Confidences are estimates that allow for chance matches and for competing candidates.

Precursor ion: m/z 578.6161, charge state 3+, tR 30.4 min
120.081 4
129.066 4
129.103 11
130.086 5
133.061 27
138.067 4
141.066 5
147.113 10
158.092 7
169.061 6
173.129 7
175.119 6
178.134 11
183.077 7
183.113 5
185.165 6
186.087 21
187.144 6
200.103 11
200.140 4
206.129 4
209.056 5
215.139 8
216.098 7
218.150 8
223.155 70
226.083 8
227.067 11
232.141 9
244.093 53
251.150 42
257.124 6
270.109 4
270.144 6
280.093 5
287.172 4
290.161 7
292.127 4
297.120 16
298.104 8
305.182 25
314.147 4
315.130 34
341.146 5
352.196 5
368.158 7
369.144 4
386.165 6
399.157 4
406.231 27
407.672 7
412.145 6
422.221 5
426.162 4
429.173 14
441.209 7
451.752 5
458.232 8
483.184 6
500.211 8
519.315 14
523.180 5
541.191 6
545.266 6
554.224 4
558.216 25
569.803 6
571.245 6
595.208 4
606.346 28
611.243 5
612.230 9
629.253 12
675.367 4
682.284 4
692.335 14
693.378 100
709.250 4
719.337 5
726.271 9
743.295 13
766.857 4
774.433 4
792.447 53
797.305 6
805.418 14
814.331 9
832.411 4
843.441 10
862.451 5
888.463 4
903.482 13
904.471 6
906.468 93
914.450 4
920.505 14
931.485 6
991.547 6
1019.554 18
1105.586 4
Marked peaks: 129.103 y1-H2O+; 130.086 y1-NH3+; 147.113 y1+; 158.092 internal AN-CO; 186.087 internal AN; 187.144 internal LT-CO; 200.103 internal QA; 200.140 y2-H2O+; 215.139 internal LT; 216.098 a2+; 218.150 y2+; 226.083 b2-H2O+; 227.067 b2-NH3+; 244.093 b2+; 257.124 internal ANA; 287.172 y3-H2O+; 297.120 b3-H2O+; 298.104 b3-NH3+; 305.182 y3+; 314.147 internal QAN; 315.130 b3+; 386.165 internal ANEA; 406.231 y4+; 412.145 b4-NH3+; 429.173 b4+; 451.752 y9-H2O++; 519.315 y5+; 541.191 b5-NH3+; 558.216 b5+; 606.346 y6+; 611.243 b6-H2O+; 612.230 b6-NH3+; 629.253 b6+; 675.367 y7-H2O+; 693.378 y7+; 726.271 b7-NH3+; 743.295 b7+; 774.433 y8-H2O+; 792.447 y8+; 797.305 b8-NH3+; 814.331 b8+; 903.482 y9-NH3+; 920.505 y9+; 991.547 y10+; 1105.586 y11+
Candidate: DQANEANAQVSSLTSAK (confidence 99%)
Modified residues: none
Molecular formula: C69H116N22O30
Precursor error: +2.1 ppm
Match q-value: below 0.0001
Observed mass: 1732.826 Da
Order not shown by the fragments: D1-Q2

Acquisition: The proteins had been digested by trypsin. MS2 fragmentation method: HCD.